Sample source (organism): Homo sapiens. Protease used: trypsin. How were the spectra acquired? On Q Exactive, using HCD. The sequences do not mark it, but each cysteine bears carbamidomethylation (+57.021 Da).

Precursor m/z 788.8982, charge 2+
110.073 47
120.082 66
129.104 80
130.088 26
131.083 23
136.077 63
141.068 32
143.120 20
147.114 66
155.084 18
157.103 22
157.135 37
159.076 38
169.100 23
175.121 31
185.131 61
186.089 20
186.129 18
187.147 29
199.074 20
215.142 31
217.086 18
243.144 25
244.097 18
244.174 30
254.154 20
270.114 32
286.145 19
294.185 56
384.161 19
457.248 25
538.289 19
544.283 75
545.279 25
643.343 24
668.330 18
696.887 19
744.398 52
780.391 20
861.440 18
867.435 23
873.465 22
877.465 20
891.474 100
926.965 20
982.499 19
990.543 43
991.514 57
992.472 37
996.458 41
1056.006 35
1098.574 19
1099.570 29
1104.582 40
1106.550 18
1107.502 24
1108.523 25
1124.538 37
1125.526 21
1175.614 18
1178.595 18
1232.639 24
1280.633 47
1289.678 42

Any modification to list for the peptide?
Negative.

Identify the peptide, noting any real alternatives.
ASEGGANVFTVSYFK [very strong]

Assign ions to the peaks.
y1 +K at 147.114; y2 +F at 294.185; y3 +Y at 457.248; y4 +S at 544.283; y5 +V at 643.343; y6 +T at 744.398; y7 +F at 891.474; y8 +V at 990.543; y9 +N at 1104.582; y10 +A at 1175.614; y11 +G at 1232.639; y12 +G at 1289.678; b2 +AS at 159.076; y1-H2O at 129.104; y1-NH3 at 130.088; y7-H2O at 873.465; b2-H2O at 141.068; b3-H2O at 270.114; b5-H2O at 384.161; a2 at 131.083; precursor-NH3^2+ at 780.391; internal AN at 186.089; internal SE-H2O at 199.074; internal SE at 217.086; internal EGG at 244.097; Imm-F at 120.082; Imm-Y at 136.077

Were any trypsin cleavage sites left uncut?
None present.